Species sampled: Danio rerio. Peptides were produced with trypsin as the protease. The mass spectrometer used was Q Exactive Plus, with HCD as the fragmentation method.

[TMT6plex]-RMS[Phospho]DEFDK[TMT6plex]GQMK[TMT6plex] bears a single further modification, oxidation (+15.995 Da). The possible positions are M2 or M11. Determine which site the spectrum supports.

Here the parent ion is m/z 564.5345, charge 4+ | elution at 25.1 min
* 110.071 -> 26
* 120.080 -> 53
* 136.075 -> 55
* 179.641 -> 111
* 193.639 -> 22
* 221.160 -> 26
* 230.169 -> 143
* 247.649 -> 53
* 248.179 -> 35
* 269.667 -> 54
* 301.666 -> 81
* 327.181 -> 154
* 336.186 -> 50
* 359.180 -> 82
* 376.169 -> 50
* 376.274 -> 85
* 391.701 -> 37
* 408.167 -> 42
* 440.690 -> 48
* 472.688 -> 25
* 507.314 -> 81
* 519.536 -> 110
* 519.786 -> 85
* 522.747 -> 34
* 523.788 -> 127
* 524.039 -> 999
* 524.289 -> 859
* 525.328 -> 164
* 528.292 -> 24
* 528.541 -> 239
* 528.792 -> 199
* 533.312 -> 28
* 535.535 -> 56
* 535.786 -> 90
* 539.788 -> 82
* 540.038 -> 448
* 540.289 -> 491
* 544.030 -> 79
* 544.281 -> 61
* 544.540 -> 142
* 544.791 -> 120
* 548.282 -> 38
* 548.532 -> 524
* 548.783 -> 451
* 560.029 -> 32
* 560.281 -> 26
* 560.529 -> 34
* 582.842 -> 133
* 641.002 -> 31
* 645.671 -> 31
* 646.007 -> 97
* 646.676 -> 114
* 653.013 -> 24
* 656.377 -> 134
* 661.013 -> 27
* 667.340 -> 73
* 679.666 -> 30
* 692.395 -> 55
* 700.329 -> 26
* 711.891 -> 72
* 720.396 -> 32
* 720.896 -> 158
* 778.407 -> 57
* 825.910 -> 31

The fragment evidence, y5²⁺ at 525.328, y7²⁺ at 656.377 and y8²⁺ at 720.896, agrees with M2 but not with M11. The modification is assigned to M2: [TMT6plex]-RM[Oxidation]S[Phospho]DEFDK[TMT6plex]GQMK[TMT6plex].

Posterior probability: 99%
Peaks accounted for:
376.274: y1 +K[TMT6plex]
507.314: y2 +M
692.395: y4 +GQ
525.328: y5²⁺ +K[TMT6plex]
582.842: y6²⁺ +D
656.377: y7²⁺ +F
720.896: y8²⁺ +E
778.407: y9²⁺ +D
193.639: b1²⁺ +[TMT6plex]-R
408.167: b4²⁺ +M[Oxidation]S[Phospho]D
472.688: b5²⁺ +E
711.891: y8-H2O²⁺
301.666: b3-H3PO4²⁺
359.180: b4-H3PO4²⁺
825.910: b10-H3PO4²⁺
540.038: prec-H3PO4⁴⁺
548.532: prec-CH4SO⁴⁺
560.029: prec-H2O⁴⁺
560.281: prec-NH3⁴⁺
120.080: imm(F)
230.169: whole tag
540.289: prec-H3PO4⁴⁺ 13C
548.783: prec-CH4SO⁴⁺ 13C
560.529: prec-NH3⁴⁺ 13C